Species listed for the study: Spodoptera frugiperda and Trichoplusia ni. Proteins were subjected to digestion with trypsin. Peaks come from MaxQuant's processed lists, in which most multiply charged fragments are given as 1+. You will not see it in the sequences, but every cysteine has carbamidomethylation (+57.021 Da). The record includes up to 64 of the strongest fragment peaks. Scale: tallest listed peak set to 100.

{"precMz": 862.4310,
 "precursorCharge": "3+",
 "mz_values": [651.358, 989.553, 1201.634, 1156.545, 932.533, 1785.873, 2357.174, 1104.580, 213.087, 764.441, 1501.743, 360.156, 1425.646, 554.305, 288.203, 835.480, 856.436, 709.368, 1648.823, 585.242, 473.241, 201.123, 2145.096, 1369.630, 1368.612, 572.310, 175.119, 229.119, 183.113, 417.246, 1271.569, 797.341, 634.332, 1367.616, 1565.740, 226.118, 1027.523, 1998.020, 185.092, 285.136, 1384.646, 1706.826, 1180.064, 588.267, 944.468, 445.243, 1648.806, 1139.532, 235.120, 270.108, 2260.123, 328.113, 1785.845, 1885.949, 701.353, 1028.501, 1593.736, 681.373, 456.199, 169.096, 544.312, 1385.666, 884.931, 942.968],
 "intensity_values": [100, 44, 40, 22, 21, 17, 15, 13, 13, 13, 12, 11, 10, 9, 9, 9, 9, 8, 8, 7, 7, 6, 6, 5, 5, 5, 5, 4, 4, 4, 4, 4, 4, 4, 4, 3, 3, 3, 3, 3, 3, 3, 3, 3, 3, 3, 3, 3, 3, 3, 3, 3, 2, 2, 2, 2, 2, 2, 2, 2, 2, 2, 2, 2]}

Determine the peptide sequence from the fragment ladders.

Charge 3+ and m/z 862.4310 put the neutral mass of the precursor at 2584.271 Da.

y ions read from the C-terminal end; the starting point is water plus a proton (19.018):
y1 175.119: +156.101 = R
y2 288.203: +113.084 = L/I
y3 417.246: +129.043 = E
y4 554.305: +137.059 = H
y5 651.358: +97.053 = P
y6 764.441: +113.083 = L/I
y7 835.480: +71.039 = A
y8 932.533: +97.053 = P
y9 989.553: +57.020 = G
y10 1104.580: +115.027 = D
y11 1201.634: +97.054 = P
y ion 1501.743: +300.109 = tentatively H + Y, or N + W, order unknown
y ion 1648.806: +147.063 = F
y ion 1785.873: +137.067 = H
y ion 1998.020: +212.147 = tentatively L/I + V, order unknown
y ion 2145.096: +147.076 = F
y ion 2260.123: +115.027 = D
y ion 2357.174: +97.051 = P
Last y ion to MH+: 228.10 = tentatively D + L/I, or E + V, or M + P, or N + N, order unknown

b ladder from the N-terminus, baseline proton = 1.007:
b2 229.119: +228.112 = tentatively D + L/I, or E + V, or M + P, order unknown
b ion 588.267: +359.148 = residues not identified by this step
b ion 701.353: +113.086 = L/I
b ion 1384.646: +683.293 = residues not identified by this step

Across the two ladders, b 701.353 to the complement of y 1785.873: 99.06 = V

Reading, N- to C-terminus: [228.112]PDFLVHF[300.109]PDGPALPHELR (unresolved stretches are given as masses). L stands for leucine or isoleucine, which have the same mass.

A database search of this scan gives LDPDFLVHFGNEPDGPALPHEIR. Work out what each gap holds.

LD accounts for the 228.112 gap (calc. 228.111).
GNE accounts for the 300.109 gap (calc. 300.107).
Calculated mass 2584.271 Da; observed 2584.271 Da.

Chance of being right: 0.99
Peak labels: 175.119 -> y1 | 288.203 -> y2 | 417.246 -> y3 | 554.305 -> y4 | 651.358 -> y5 | 764.441 -> y6 | 835.480 -> y7 | 932.533 -> y8 | 989.553 -> y9 | 1104.580 -> y10 | 1201.634 -> y11 | 1501.743 -> y14 | 1648.806 -> y15 | 1785.873 -> y16 | 942.968 -> y17^2 | 1998.020 -> y18 | 2145.096 -> y19 | 2260.123 -> y20 | 2357.174 -> y21 | 229.119 -> b2 | 588.267 -> b5 | 701.353 -> b6 | 1384.646 -> b12 | 634.332 -> y5-17 | 884.931 -> y16-17^2 | 1367.616 -> b12-17 | 201.123 -> a2 | 856.436 -> prec-18^3 | 169.096 -> int PA | 185.092 -> int DP-28 | 213.087 -> int DP | 226.118 -> int GPA | 235.120 -> int PH | 270.108 -> int PDG | 285.136 -> int HF | 328.113 -> int DPD | 360.156 -> int PDF | 456.199 -> int HFGN | 473.241 -> int PDFL | 572.310 -> int PDFLV | 709.368 -> int PDFLVH | 1368.612 -> b12-17 isotope